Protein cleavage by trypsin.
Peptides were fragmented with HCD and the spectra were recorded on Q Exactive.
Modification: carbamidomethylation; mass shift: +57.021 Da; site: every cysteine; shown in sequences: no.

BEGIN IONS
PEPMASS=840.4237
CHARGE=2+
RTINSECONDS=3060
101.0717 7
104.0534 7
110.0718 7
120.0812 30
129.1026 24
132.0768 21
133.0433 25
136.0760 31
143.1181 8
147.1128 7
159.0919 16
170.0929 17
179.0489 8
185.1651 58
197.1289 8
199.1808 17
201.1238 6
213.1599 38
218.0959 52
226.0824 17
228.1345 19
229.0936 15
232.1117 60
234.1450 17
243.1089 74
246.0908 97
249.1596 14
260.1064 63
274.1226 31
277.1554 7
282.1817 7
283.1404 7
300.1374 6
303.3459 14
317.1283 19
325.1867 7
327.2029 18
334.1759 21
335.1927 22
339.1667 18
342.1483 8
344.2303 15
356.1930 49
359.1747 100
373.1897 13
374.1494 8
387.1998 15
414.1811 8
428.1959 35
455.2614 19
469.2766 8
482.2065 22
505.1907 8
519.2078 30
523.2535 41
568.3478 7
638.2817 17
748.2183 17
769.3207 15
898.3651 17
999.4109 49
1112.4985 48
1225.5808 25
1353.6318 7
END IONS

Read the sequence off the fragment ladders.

The precursor's neutral mass is 1678.833 Da, given m/z 840.4237 and charge 2+.

y ladder, starting at 19.018 for water plus a proton, read from the C-terminus:
y1 147.1128: +128.0950 = K
y2 234.1450: +87.0322 = S
y3 335.1927: +101.0477 = T
y5 523.2535: +188.0608 = maybe G + M, or S + T; order not shown
y6 638.2817: +115.0282 = D
y7 769.3207: +131.0390 = M
y8 898.3651: +129.0444 = E
y9 999.4109: +101.0458 = T
y10 1112.4985: +113.0876 = L/I
y11 1225.5808: +113.0823 = L/I
y12 1353.6318: +128.0510 = Q
Taking the last y ion from MH+ leaves 326.21 = a stretch that the mass alone does not identify

b-ion series, N-terminus onward, starting at 1.007 (a proton):
b2 213.1599: +212.1526 = maybe L/I + V; order not shown
b3 327.2029: +114.0430 = N
b4 455.2614: +128.0585 = Q
b5 568.3478: +113.0864 = L/I

From these steps alone: (212.1526 Da)NQLLTEMD(188.0608 Da)TSK. L = Leu or Ile.

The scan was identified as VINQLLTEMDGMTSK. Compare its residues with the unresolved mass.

212.1526 Da is VI, whose residues add up to 212.152.
188.0608 Da is GM, whose residues add up to 188.062.
Its calculated mass is 1678.827 Da, and the precursor gives 1678.833.

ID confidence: high
Peak labels:
| m/z | ion |
|---|---|
| 101.0717 | immonium Q |
| 104.0534 | immonium M |
| 129.1026 | y1-18 |
| 147.1128 | y1 |
| 185.1651 | a2 |
| 213.1599 | b2 |
| 234.1450 | y2 |
| 327.2029 | b3 |
| 335.1927 | y3 |
| 356.1930 | int INQ |
| 455.2614 | b4 |
| 469.2766 | int INQL |
| 523.2535 | y5 |
| 568.3478 | b5 |
| 638.2817 | y6 |
| 769.3207 | y7 |
| 898.3651 | y8 |
| 999.4109 | y9 |
| 1112.4985 | y10 |
| 1225.5808 | y11 |
| 1353.6318 | y12 |